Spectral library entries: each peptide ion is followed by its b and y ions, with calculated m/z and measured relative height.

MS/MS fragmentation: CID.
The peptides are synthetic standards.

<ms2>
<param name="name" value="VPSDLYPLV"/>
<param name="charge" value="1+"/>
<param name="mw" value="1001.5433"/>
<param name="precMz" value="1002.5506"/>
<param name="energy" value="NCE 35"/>
<peaks>
<pt peak_mz="284.160" int="1" assignment="b3"/>
<pt peak_mz="328.223" int="5" assignment="y3"/>
<pt peak_mz="399.187" int="4" assignment="b4"/>
<pt peak_mz="491.286" int="14" assignment="y4"/>
<pt peak_mz="512.271" int="7" assignment="b5"/>
<pt peak_mz="604.370" int="1" assignment="y5"/>
<pt peak_mz="675.335" int="100" assignment="b6"/>
<pt peak_mz="719.397" int="1" assignment="y6"/>
<pt peak_mz="772.388" int="3" assignment="b7"/>
<pt peak_mz="806.429" int="1" assignment="y7"/>
<pt peak_mz="885.472" int="23" assignment="b8"/>
<pt peak_mz="903.482" int="4" assignment="y8"/>
</peaks>
</ms2>

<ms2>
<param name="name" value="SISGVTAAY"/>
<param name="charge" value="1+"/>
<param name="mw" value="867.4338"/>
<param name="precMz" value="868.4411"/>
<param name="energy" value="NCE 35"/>
<peaks>
<pt peak_mz="253.118" int="1" assignment="y2"/>
<pt peak_mz="288.155" int="1" assignment="b3"/>
<pt peak_mz="324.155" int="2" assignment="y3"/>
<pt peak_mz="345.177" int="2" assignment="b4"/>
<pt peak_mz="425.203" int="12" assignment="y4"/>
<pt peak_mz="444.245" int="7" assignment="b5"/>
<pt peak_mz="524.271" int="2" assignment="y5"/>
<pt peak_mz="545.293" int="10" assignment="b6"/>
<pt peak_mz="581.293" int="9" assignment="y6"/>
<pt peak_mz="616.330" int="32" assignment="b7"/>
<pt peak_mz="668.325" int="20" assignment="y7"/>
<pt peak_mz="687.367" int="100" assignment="b8"/>
<pt peak_mz="781.409" int="9" assignment="y8"/>
</peaks>
</ms2>

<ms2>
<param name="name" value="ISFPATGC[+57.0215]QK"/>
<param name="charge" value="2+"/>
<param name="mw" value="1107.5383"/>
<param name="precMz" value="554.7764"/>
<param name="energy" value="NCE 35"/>
<peaks>
<pt peak_mz="201.123" int="3" assignment="b2"/>
<pt peak_mz="275.171" int="1" assignment="y2"/>
<pt peak_mz="297.139" int="1" assignment="y5^2"/>
<pt peak_mz="332.658" int="1" assignment="y6^2"/>
<pt peak_mz="348.192" int="3" assignment="b3"/>
<pt peak_mz="381.184" int="23" assignment="y7^2"/>
<pt peak_mz="435.202" int="1" assignment="y3"/>
<pt peak_mz="454.718" int="100" assignment="y8^2"/>
<pt peak_mz="492.223" int="7" assignment="y4"/>
<pt peak_mz="498.234" int="4" assignment="y9^2"/>
<pt peak_mz="516.282" int="2" assignment="b5"/>
<pt peak_mz="593.271" int="6" assignment="y5"/>
<pt peak_mz="617.329" int="1" assignment="b6"/>
<pt peak_mz="664.308" int="6" assignment="y6"/>
<pt peak_mz="674.351" int="1" assignment="b7"/>
<pt peak_mz="761.361" int="91" assignment="y7"/>
<pt peak_mz="834.381" int="1" assignment="b8"/>
<pt peak_mz="908.429" int="13" assignment="y8"/>
<pt peak_mz="962.440" int="1" assignment="b9"/>
<pt peak_mz="995.461" int="4" assignment="y9"/>
</peaks>
</ms2>

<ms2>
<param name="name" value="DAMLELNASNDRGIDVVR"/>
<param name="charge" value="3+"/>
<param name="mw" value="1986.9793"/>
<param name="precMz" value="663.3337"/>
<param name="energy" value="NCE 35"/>
<peaks>
<pt peak_mz="187.071" int="1" assignment="b2"/>
<pt peak_mz="187.132" int="1" assignment="y3^2"/>
<pt peak_mz="274.187" int="1" assignment="y2"/>
<pt peak_mz="301.187" int="1" assignment="y5^2"/>
<pt peak_mz="318.112" int="17" assignment="b3"/>
<pt peak_mz="329.698" int="1" assignment="y6^2"/>
<pt peak_mz="373.256" int="5" assignment="y3"/>
<pt peak_mz="407.748" int="4" assignment="y7^2"/>
<pt peak_mz="431.196" int="10" assignment="b4"/>
<pt peak_mz="465.262" int="5" assignment="y8^2"/>
<pt peak_mz="488.283" int="4" assignment="y4"/>
<pt peak_mz="522.283" int="11" assignment="y9^2"/>
<pt peak_mz="560.238" int="13" assignment="b5"/>
<pt peak_mz="565.799" int="15" assignment="y10^2"/>
<pt peak_mz="601.318" int="61" assignment="y11^2"/>
<pt peak_mz="601.367" int="61" assignment="y5"/>
<pt peak_mz="658.339" int="5" assignment="y12^2"/>
<pt peak_mz="658.388" int="5" assignment="y6"/>
<pt peak_mz="673.323" int="4" assignment="b6"/>
<pt peak_mz="694.317" int="1" assignment="b13^2"/>
<pt peak_mz="714.881" int="37" assignment="y13^2"/>
<pt peak_mz="750.859" int="1" assignment="b14^2"/>
<pt peak_mz="779.403" int="96" assignment="y14^2"/>
<pt peak_mz="787.365" int="2" assignment="b7"/>
<pt peak_mz="808.373" int="1" assignment="b15^2"/>
<pt peak_mz="814.489" int="1" assignment="y7"/>
<pt peak_mz="835.945" int="100" assignment="y15^2"/>
<pt peak_mz="857.907" int="1" assignment="b16^2"/>
<pt peak_mz="858.403" int="5" assignment="b8"/>
<pt peak_mz="901.465" int="28" assignment="y16^2"/>
<pt peak_mz="907.441" int="1" assignment="b17^2"/>
<pt peak_mz="929.516" int="1" assignment="y8"/>
<pt peak_mz="936.983" int="1" assignment="y17^2"/>
<pt peak_mz="945.435" int="4" assignment="b9"/>
<pt peak_mz="1043.559" int="1" assignment="y9"/>
<pt peak_mz="1059.478" int="1" assignment="b10"/>
<pt peak_mz="1130.591" int="1" assignment="y10"/>
<pt peak_mz="1174.505" int="1" assignment="b11"/>
<pt peak_mz="1330.606" int="1" assignment="b12"/>
</peaks>
</ms2>

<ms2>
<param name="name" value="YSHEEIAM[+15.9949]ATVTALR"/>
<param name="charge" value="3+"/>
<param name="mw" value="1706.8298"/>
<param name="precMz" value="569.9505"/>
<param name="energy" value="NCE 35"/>
<peaks>
<pt peak_mz="175.119" int="2" assignment="y1"/>
<pt peak_mz="180.124" int="1" assignment="y3^2"/>
<pt peak_mz="194.584" int="1" assignment="b3^2"/>
<pt peak_mz="251.103" int="1" assignment="b2"/>
<pt peak_mz="259.106" int="1" assignment="b4^2"/>
<pt peak_mz="280.182" int="2" assignment="y5^2"/>
<pt peak_mz="288.203" int="7" assignment="y2"/>
<pt peak_mz="330.706" int="5" assignment="y6^2"/>
<pt peak_mz="359.240" int="21" assignment="y3"/>
<pt peak_mz="366.224" int="5" assignment="y7^2"/>
<pt peak_mz="380.169" int="1" assignment="b6^2"/>
<pt peak_mz="388.162" int="3" assignment="b3"/>
<pt peak_mz="415.688" int="6" assignment="b7^2"/>
<pt peak_mz="439.742" int="20" assignment="y8^2"/>
<pt peak_mz="460.288" int="100" assignment="y4"/>
<pt peak_mz="475.260" int="22" assignment="y9^2"/>
<pt peak_mz="489.205" int="31" assignment="b8^2"/>
<pt peak_mz="517.204" int="6" assignment="b4"/>
<pt peak_mz="524.724" int="31" assignment="b9^2"/>
<pt peak_mz="531.802" int="7" assignment="y10^2"/>
<pt peak_mz="559.356" int="56" assignment="y5"/>
<pt peak_mz="575.248" int="4" assignment="b10^2"/>
<pt peak_mz="596.324" int="1" assignment="y11^2"/>
<pt peak_mz="624.782" int="21" assignment="b11^2"/>
<pt peak_mz="646.247" int="6" assignment="b5"/>
<pt peak_mz="660.404" int="34" assignment="y6"/>
<pt peak_mz="675.306" int="26" assignment="b12^2"/>
<pt peak_mz="710.824" int="8" assignment="b13^2"/>
<pt peak_mz="729.375" int="2" assignment="y13^2"/>
<pt peak_mz="731.441" int="35" assignment="y7"/>
<pt peak_mz="759.331" int="14" assignment="b6"/>
<pt peak_mz="767.366" int="7" assignment="b14^2"/>
<pt peak_mz="830.368" int="20" assignment="b7"/>
<pt peak_mz="878.476" int="5" assignment="y8"/>
<pt peak_mz="949.514" int="1" assignment="y9"/>
<pt peak_mz="977.403" int="8" assignment="b8"/>
<pt peak_mz="1048.440" int="5" assignment="b9"/>
<pt peak_mz="1062.598" int="1" assignment="y10"/>
<pt peak_mz="1149.488" int="2" assignment="b10"/>
<pt peak_mz="1248.557" int="1" assignment="b11"/>
<pt peak_mz="1420.641" int="1" assignment="b13"/>
</peaks>
</ms2>